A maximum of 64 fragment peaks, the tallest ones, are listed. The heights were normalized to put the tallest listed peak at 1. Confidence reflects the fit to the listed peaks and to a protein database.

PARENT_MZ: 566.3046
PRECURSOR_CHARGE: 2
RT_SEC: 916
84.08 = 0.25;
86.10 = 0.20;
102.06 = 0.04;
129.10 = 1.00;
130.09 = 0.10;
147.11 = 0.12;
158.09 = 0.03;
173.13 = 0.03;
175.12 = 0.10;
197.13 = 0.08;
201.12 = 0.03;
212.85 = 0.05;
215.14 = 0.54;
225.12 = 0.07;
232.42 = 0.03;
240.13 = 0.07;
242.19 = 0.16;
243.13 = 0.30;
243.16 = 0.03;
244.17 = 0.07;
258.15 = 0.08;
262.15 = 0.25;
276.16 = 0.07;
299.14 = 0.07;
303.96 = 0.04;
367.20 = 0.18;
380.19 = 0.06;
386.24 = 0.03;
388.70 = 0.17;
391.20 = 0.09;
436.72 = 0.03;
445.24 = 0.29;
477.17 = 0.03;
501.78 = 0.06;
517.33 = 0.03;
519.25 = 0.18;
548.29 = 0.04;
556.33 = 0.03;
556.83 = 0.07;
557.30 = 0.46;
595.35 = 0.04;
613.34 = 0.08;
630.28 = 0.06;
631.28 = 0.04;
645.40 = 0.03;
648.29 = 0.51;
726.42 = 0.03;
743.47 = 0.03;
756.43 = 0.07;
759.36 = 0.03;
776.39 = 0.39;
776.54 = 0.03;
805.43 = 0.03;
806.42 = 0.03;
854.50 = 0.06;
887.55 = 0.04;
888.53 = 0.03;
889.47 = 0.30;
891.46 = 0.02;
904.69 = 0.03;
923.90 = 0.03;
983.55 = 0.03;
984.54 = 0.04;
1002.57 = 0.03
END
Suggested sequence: EILKEQESR
Confidence: firm, 99%
Molecular formula: C47H82N14O18 | Calculated mass: 1130.5932 Da | Organism: Mus musculus
Fragment assignments: 84.08 immonium K-NH3, 86.10 immonium L/I, 102.06 a1, 158.09 y1-NH3, 175.12 y1, 215.14 a2, 225.12 b2-H2O, 240.13 int KE-H2O, 242.19 int LK, 243.13 b2, 258.15 int KE, 262.15 y2, 380.19 y6-NH3²⁺, 388.70 y6²⁺, 391.20 y3, 436.72 y7-NH3²⁺, 445.24 y7²⁺, 501.78 y8²⁺, 519.25 y4, 557.30 precursor-H2O²⁺, 595.35 b5-H2O, 630.28 y5-H2O, 648.29 y5, 759.36 y6-NH3, 776.39 y6, 889.47 y7, 984.54 y8-H2O

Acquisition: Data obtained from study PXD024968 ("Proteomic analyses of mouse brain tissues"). Taxonomy: Mus musculus. Protease: trypsin. Tandem mass spectra were obtained on Q Exactive HF by means of HCD fragmentation.